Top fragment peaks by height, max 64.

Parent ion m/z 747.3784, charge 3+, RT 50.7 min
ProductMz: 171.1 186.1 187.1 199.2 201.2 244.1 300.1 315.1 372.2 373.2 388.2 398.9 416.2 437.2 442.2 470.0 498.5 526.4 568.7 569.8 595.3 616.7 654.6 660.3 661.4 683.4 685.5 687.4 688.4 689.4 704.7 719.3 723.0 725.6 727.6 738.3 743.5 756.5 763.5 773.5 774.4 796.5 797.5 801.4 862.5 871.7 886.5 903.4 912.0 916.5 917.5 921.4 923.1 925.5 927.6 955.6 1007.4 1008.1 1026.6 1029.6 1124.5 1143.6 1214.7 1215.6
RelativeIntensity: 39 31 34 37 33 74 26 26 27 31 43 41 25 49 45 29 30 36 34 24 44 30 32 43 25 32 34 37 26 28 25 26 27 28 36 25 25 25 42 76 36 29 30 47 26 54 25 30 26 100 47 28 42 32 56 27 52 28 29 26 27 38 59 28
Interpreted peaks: {"244.1": "y2", "372.2": "y3", "687.4": "y6", "801.4": "y7", "916.5": "y8", "1029.6": "y9", "1143.6": "y10", "1214.7": "y11", "723.0": "y13++", "171.1": "b2", "300.1": "b3", "442.2": "b5", "683.4": "b7", "796.5": "b8", "927.6": "b9", "1026.6": "b10", "917.5": "y8 13C", "1215.6": "y11 13C"}
Best match: VAEAAIQLMVANIDNADEQPK (confidence 0.99)
PTMs: none
Formula: C95H158N26O34S
Theoretical neutral mass: 2239.1154 Da
Explained intensity: 33%
Source protein: Transcriptional regulator, LacI family (Ccel_1438, B8I1W6)
Residues: 299-319
Taxon: Ruminiclostridium cellulolyticum
Neutral mass: 2239.113 Da

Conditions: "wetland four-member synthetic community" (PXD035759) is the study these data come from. Conditions of this sample: organism: Ruminiclostridium cellulolyticum + Desulfovibrio vulgaris + Methanospirillum hungatei + Methanosaeta concilii; strain: H10 + Hildenborough + JF-1 + GP6; material: cells (quad-culture cell pellet); medium: modified VM medium with 10 g/L cellulose. The protease used was trypsin. Fragmentation was carried out by HCD, with LTQ Orbitrap Elite as the instrument. Fragment masses are of low resolution, good to about 0.5 m/z.